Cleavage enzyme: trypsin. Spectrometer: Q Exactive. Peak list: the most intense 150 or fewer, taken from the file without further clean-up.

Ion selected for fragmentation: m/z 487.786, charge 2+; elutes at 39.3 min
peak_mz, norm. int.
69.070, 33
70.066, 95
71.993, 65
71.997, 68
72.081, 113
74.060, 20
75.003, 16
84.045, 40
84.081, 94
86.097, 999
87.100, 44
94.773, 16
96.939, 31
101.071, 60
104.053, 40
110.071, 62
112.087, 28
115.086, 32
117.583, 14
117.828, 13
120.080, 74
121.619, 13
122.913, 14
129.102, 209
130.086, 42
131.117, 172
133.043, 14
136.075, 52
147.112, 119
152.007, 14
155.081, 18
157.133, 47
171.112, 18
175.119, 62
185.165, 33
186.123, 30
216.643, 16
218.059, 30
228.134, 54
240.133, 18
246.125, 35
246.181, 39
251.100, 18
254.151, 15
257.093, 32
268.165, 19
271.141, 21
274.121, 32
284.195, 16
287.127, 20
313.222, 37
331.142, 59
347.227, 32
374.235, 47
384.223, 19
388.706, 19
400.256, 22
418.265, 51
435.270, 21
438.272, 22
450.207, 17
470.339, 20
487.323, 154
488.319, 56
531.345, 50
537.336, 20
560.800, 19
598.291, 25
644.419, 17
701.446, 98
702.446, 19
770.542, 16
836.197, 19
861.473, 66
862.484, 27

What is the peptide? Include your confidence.
1) IC[Carbamidomethyl]GIIATVK: 99%

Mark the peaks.
y1 +K at 147.112 | y2 +V at 246.181 | y3 +T at 347.227 | y4 +A at 418.265 | y5 +I at 531.345 | y7 +GI at 701.446 | y8 +C[Carbamidomethyl] at 861.473 | b2 +IC[Carbamidomethyl] at 274.121 | b3 +G at 331.142 | y1-H2O at 129.102 | y1-NH3 at 130.086 | y4-H2O at 400.256 | a2 at 246.125 | internal GI at 171.112 | internal C[Carbamidomethyl]G at 218.059 | internal GII at 284.195 | immonium V at 72.081 | immonium T at 74.060 | immonium K-NH3 at 84.081 | immonium L/I at 86.097 | immonium C(cam) at 133.043 | immonium L/I M+1 at 87.100 | y7 M+1 at 702.446

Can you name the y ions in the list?
y1, y2, y3, y4, y5, y7 and y8.